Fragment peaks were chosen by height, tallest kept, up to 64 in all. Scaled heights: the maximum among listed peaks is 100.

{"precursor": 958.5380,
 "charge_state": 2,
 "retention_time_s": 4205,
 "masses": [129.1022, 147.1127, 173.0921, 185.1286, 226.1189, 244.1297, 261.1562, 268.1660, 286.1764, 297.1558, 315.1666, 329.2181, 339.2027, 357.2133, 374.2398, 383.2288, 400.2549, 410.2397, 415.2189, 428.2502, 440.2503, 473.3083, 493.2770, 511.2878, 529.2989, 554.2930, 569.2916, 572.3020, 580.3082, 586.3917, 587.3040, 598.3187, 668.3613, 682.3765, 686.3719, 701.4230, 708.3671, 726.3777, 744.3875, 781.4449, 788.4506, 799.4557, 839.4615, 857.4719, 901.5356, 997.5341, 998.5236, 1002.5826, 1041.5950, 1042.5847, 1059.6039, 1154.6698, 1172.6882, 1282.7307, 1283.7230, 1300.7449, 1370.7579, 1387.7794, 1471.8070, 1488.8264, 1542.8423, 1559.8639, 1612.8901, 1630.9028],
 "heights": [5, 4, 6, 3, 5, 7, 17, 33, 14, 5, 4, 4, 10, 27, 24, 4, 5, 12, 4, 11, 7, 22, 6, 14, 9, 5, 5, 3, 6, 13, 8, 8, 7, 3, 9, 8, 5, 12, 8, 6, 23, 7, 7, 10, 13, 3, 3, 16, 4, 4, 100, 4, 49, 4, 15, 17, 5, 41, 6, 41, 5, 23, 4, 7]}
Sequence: ATLAATSQIGTLSDIVLNK
How sure: 99%
Error: -0.6 ppm
Share of listed intensity explained: 88%
Termini: one end was not made by the enzyme
Ion assignments: 1059.6039: y10 | 1172.6882: y11 | 1387.7794: y13 | 1488.8264: y14 | 268.1660: b3-H2O | 357.2133: b4 | 374.2398: y3 | 788.4506: y7 | 1559.8639: y15 | 473.3083: y4 | 1300.7449: y12 | 261.1562: y2 | 1002.5826: y9 | 1283.7230: y12-NH3 | 511.2878: b6-H2O | 286.1764: b3 | 901.5356: y8 | 586.3917: y5 | 410.2397: b5-H2O | 726.3777: b8-H2O | 428.2502: b5 | 339.2027: b4-H2O | 857.4719: b9 | 529.2989: b6 | 598.3187: b7-H2O | 744.3875: b8 | 701.4230: y6 | 839.4615: b9-H2O | 244.1297: y2-NH3 | 1630.9028: y16 | 173.0921: b2 | 493.2770: y9-NH3 2+ | 1471.8070: y14-NH3 | 129.1022: y1-H2O | 1370.7579: y13-NH3 | 400.2549: a5 | 1542.8423: b16 | 147.1127: y1 | 329.2181: a4 | 415.2189: int SDIV | 1042.5847: y10-NH3 | 1041.5950: y10-H2O | 1612.8901: y16-H2O | 1154.6698: y11-H2O | 1282.7307: y12-H2O | 998.5236: b11-NH3 | 997.5341: b11-H2O | 185.1286: int LA

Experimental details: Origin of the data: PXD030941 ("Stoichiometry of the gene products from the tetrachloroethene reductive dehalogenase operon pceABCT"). Protease used: trypsin. Run on Orbitrap Exploris 480.